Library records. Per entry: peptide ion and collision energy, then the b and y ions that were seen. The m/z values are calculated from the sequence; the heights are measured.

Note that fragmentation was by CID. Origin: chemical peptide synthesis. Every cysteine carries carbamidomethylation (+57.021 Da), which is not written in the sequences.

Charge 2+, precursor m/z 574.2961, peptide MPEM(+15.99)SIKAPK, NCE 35
229.101 2 <b2>
244.166 24 <y2>
315.203 24 <y3>
358.143 12 <b3>
395.728 2 <y7(2+)>
417.198 5 <b7(2+)>
443.298 14 <y4>
452.717 10 <b8(2+)>
460.250 10 <y8(2+)>
501.243 14 <b9(2+)>
505.179 7 <b4>
508.776 100 <y9(2+)>
556.382 93 <y5>
592.211 7 <b5>
643.414 10 <y6>
705.295 10 <b6>
790.449 12 <y7>
833.390 21 <b7>
904.427 31 <b8>
919.492 12 <y8>
1001.479 7 <b9>
1016.544 12 <y9>

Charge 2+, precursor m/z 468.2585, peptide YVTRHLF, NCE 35
166.086 41 <y1>
279.170 12 <y2>
385.719 23 <b6(2+)>
386.727 8 <y6(2+)>
657.347 17 <b5>
673.378 1 <y5>
770.431 100 <b6>
772.446 1 <y6>

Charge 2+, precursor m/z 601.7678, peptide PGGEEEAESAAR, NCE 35
175.119 4 <y1>
212.103 13 <b3>
246.156 7 <y2>
317.193 8 <y3>
341.146 54 <b4>
367.177 4 <y7(2+)>
404.225 71 <y4>
470.188 41 <b5>
533.268 54 <y5>
553.241 22 <y11(2+)>
670.268 14 <b7>
733.348 97 <y7>
799.310 22 <b8>
862.390 100 <y8>
886.342 7 <b9>
957.380 4 <b10>
991.433 9 <y9>
1028.417 5 <b11>
1048.454 49 <y10>
1105.476 59 <y11>

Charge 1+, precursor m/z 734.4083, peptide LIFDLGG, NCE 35
227.175 2 <b2>
246.145 2 <y3>
361.172 3 <y4>
374.244 1 <b3>
489.271 40 <b4>
508.240 15 <y5>
602.355 100 <b5>
659.376 49 <b6>

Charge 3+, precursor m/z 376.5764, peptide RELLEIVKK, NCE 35
147.113 11 <y1>
187.642 3 <y3(2+)>
244.184 48 <y4(2+)>
256.663 3 <b4(2+)>
275.208 14 <y2>
286.151 10 <b2>
308.705 13 <y5(2+)>
321.184 7 <b5(2+)>
365.247 8 <y6(2+)>
399.235 100 <b3>
421.789 9 <y7(2+)>
486.310 3 <y8(2+)>
487.360 75 <y4>
491.308 4 <b8(2+)>
512.319 80 <b4>
616.403 37 <y5>
641.362 68 <b5>
729.487 1 <y6>
754.446 7 <b6>
853.514 6 <b7>

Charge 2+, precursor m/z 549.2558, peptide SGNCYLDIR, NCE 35
175.119 20 <y1>
258.661 5 <y4(2+)>
259.104 10 <b3>
288.203 100 <y2>
340.192 3 <y5(2+)>
403.230 70 <y3>
419.134 31 <b4>
420.208 14 <y6(2+)>
477.229 59 <y7(2+)>
505.740 18 <y8(2+)>
516.314 58 <y4>
582.198 13 <b5>
679.377 73 <y5>
695.282 23 <b6>
810.309 63 <b7>
839.408 42 <y6>
923.393 13 <b8>
953.451 3 <y7>
1010.472 1 <y8>

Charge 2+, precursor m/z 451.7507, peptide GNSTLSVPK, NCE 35
147.113 3 <y1>
172.072 24 <b2>
244.166 100 <y2>
259.104 13 <b3>
343.234 32 <y3>
360.151 4 <b4>
366.219 5 <y7(2+)>
423.240 4 <y8(2+)>
430.266 34 <y4>
473.235 8 <b5>
543.350 38 <y5>
560.267 9 <b6>
644.398 32 <y6>
659.336 39 <b7>
731.430 57 <y7>
756.389 2 <b8>

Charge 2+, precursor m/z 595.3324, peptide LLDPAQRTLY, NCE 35
182.081 3 <y1>
227.175 11 <b2>
295.165 4 <y2>
342.202 22 <b3>
424.735 15 <y7(2+)>
439.255 4 <b4>
448.253 14 <b8(2+)>
482.248 28 <y8(2+)>
504.795 100 <b9(2+)>
510.292 2 <b5>
538.790 4 <y9(2+)>
552.314 7 <y4>
638.351 4 <b6>
680.373 4 <y5>
751.410 2 <y6>
794.452 4 <b7>
848.462 42 <y7>
895.500 9 <b8>
963.489 32 <y8>
1008.584 10 <b9>

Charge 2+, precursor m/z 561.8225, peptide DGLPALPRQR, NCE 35
410.737 6 <b8(2+)>
419.256 15 <y7(2+)>
475.798 1 <y8(2+)>
504.309 100 <y9(2+)>
556.331 2 <y4>
820.468 4 <b8>
837.505 2 <y7>
948.526 1 <b9>

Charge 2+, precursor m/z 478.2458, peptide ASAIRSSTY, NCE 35
159.076 11 <b2>
182.081 51 <y1>
230.114 6 <b3>
283.129 33 <y2>
343.198 11 <b4>
370.161 14 <y3>
387.709 22 <b8(2+)>
399.211 40 <y7(2+)>
442.727 16 <y8(2+)>
457.193 12 <y4>
499.299 30 <b5>
586.331 9 <b6>
613.294 53 <y5>
673.363 38 <b7>
726.378 34 <y6>
774.410 100 <b8>
797.415 56 <y7>
884.447 5 <y8>

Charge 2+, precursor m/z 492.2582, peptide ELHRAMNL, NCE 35
243.134 3 <b2>
246.145 19 <y2>
369.689 7 <b6(2+)>
371.195 65 <y6(2+)>
377.185 7 <y3>
380.193 15 <b3>
426.711 100 <b7(2+)>
427.737 25 <y7(2+)>
448.222 7 <y4>
536.294 6 <b4>
604.324 20 <y5>
607.331 4 <b5>
738.372 19 <b6>
741.382 15 <y6>
852.414 4 <b7>
854.466 1 <y7>

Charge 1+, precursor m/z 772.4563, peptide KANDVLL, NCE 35
314.182 9 <b3>
429.209 32 <b4>
528.278 64 <b5>
641.362 100 <b6>
644.361 2 <y6>

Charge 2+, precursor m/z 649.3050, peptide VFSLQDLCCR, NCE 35
247.144 22 <b2>
334.176 18 <b3>
335.150 20 <y2>
426.179 11 <y6(2+)>
447.260 8 <b4>
482.721 6 <y7(2+)>
495.180 69 <y3>
526.237 35 <y8(2+)>
575.319 24 <b5>
599.771 23 <y9(2+)>
608.264 31 <y4>
690.346 14 <b6>
723.291 94 <y5>
803.430 18 <b7>
851.350 92 <y6>
963.460 6 <b8>
964.434 30 <y7>
1051.466 100 <y8>
1123.491 4 <b9>
1198.534 1 <y9>

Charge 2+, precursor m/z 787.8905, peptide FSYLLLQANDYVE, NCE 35
247.129 4 <y2>
398.171 3 <b3>
410.192 3 <y3>
511.255 9 <b4>
525.219 4 <y4>
624.339 27 <b5>
639.262 14 <y5>
710.299 59 <y6>
737.423 93 <b6>
838.358 100 <y7>
865.482 53 <b7>
936.519 16 <b8>
951.442 53 <y8>
1050.562 9 <b9>
1064.526 16 <y9>
1165.589 9 <b10>
1177.610 4 <y10>
1328.652 33 <b11>
1427.705 26 <y12>